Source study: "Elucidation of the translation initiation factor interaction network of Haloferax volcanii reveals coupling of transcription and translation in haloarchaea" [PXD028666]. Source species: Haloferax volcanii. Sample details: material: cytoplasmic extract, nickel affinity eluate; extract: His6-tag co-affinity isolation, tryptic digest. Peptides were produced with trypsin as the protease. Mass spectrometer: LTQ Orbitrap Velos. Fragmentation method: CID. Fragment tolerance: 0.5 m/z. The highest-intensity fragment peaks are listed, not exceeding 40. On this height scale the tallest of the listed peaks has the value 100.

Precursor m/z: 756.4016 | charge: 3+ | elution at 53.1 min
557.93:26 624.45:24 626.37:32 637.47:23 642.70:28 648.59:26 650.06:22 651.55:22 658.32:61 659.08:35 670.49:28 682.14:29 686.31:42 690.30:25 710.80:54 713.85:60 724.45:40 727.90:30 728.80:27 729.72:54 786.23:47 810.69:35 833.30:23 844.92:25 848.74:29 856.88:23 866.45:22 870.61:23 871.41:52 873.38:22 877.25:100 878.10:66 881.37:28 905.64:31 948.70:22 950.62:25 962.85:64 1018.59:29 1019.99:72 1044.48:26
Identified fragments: 1018.59 = y(10) | 786.23 = y(15) 2+ | 962.85 = y(18) 2+ | 1019.99 = y(19) 2+ | 710.80 = b(13) 2+ | 856.88 = b(16) 2+
Peptide: TKNPQQPEVNIGLVGHVDHGK (fairly high)
Precursor mass error: +0.5 ppm
Bonds covered: 6 of 20
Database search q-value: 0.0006
Protein match: Translation initiation factor 2 subunit gamma (eif2g, A0A6C0UWI7)
Position in protein: 3-23
Taxon: Haloferax volcanii
Precursor neutral mass: 2266.183 Da
Order not shown by the fragments: T1-K2, P4-Q6, P7-I11, G12-L13, V14-H16, V17-K21